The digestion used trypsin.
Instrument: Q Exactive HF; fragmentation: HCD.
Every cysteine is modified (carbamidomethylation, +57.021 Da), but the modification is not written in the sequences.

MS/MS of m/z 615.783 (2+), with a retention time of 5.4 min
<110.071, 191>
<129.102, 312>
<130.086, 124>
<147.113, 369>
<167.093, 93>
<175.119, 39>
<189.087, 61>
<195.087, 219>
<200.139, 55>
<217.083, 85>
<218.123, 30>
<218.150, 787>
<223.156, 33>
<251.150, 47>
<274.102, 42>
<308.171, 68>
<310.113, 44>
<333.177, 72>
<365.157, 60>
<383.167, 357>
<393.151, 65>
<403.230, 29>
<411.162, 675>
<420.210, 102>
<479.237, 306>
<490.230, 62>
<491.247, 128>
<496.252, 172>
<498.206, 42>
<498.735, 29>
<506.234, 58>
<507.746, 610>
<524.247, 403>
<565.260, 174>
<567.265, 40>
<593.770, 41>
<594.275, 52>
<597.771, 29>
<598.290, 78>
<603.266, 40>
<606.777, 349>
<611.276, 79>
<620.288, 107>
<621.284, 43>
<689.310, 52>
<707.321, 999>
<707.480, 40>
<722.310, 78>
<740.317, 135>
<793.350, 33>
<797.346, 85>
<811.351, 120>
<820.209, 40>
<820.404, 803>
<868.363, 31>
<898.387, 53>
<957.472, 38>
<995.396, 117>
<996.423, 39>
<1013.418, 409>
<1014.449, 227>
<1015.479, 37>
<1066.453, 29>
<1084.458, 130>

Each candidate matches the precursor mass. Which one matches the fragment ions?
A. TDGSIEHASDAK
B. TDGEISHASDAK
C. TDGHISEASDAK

C

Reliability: 0.99
Peak annotations: immonium H (110.07), y1-H2O (129.10), y1-NH3 (130.09), y1 (147.11), internal GH-CO (167.09), a2 (189.09), internal GH (195.09), y2-H2O (200.14), b2 (217.08), y2 (218.15), internal HI-CO (223.16), internal HI (251.15), b3 (274.10), internal GHI (308.17), internal DGH (310.11), y3 (333.18), a4 (383.17), b4-H2O (393.15), b4 (411.16), y4 (420.21), y9++ (479.24), y5 (491.25), a5 (496.25), b10-H2O++ (498.21), b5-H2O (506.23), y10++ (507.75), b5 (524.25), y11++ (565.26), y6-NH3 (603.27), parent-H2O++ (606.78), b6 (611.28), y6 (620.29), y7-H2O (689.31), y7 (707.32), b7-H2O (722.31), b7 (740.32), b8-H2O (793.35), b8 (811.35), y8 (820.40), b9 (898.39), y9 (957.47), b10-H2O (995.40), b10 (1013.42), b11-H2O (1066.45), b11 (1084.46)